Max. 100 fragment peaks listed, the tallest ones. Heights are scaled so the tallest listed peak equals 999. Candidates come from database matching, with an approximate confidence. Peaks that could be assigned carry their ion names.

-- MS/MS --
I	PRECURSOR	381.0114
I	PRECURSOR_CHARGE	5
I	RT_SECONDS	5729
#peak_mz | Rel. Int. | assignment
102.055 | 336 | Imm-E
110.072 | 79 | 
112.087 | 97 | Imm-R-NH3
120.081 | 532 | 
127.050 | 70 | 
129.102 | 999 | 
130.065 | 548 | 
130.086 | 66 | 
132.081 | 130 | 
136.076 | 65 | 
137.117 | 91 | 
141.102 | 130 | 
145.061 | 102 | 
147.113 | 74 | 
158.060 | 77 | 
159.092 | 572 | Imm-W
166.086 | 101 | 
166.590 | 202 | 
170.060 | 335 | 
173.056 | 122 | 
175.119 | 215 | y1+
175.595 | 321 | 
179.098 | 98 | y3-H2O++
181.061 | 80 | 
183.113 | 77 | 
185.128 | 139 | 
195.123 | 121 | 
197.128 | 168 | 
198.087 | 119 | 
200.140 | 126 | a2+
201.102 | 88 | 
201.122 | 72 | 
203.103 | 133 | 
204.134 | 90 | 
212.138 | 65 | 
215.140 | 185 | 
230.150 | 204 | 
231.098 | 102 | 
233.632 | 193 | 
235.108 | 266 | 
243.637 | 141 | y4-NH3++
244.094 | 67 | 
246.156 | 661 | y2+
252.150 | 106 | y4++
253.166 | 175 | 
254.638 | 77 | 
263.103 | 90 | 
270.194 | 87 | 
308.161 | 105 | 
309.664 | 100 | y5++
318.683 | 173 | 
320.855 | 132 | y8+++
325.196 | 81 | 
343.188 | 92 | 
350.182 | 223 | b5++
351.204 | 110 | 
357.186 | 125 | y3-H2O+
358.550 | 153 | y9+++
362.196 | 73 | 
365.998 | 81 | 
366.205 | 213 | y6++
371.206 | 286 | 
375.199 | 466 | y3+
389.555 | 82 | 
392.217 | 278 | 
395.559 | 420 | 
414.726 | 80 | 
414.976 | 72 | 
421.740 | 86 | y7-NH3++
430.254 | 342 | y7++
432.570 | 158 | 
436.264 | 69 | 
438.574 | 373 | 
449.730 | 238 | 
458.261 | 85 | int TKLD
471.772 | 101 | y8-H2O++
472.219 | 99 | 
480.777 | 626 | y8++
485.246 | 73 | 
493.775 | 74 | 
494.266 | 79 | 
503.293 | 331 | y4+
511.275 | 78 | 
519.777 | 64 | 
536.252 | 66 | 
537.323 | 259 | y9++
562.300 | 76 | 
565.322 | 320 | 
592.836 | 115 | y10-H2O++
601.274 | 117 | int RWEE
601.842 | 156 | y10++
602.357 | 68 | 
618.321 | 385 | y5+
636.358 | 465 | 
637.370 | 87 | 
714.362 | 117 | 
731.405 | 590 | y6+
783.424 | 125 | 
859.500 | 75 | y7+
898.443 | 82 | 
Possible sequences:
1. NLRWEELTKLDKEAR [99%]
Theoretical neutral mass: 1900.0167 Da
Precursor error: +2.1 ppm
Source protein: Synemin (SYNM, O15061)
Location: 536-550
Organism: Homo sapiens
Order not shown by the fragments: N1-E5

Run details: The analysed material came from Homo sapiens. Conditions of this sample: material: prostate tissue, FFPE radical prostatectomy; extract: whole cell protein extract, FASP digest; method: super-SILAC spike-in, SAX fractionation, Q Exactive. The digesting enzyme was trypsin. The fragmentation method was HCD.